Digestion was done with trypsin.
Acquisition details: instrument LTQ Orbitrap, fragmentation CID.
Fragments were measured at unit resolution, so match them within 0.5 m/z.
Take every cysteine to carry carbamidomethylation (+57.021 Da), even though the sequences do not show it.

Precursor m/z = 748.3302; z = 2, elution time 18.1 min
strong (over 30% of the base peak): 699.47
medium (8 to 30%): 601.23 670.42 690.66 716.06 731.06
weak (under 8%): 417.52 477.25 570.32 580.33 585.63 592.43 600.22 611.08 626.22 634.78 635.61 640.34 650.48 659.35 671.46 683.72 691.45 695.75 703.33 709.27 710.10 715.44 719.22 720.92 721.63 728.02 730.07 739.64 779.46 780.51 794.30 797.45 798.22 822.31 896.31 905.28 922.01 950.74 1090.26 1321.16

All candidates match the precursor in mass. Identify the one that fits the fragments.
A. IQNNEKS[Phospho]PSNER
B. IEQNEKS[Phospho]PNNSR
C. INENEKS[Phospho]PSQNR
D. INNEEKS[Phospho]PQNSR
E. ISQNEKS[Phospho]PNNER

Answer C: INENEKS[Phospho]PSQNR.

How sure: 0.98
Annotation: 601.23: y5, 896.31: y7, 570.32: y9²⁺, 600.22: b5, 670.42: y6-H3PO4, 710.10: b6-H2O, 797.45: b7-H3PO4, 699.47: p-H3PO4²⁺, 671.46: y6-H3PO4 isotope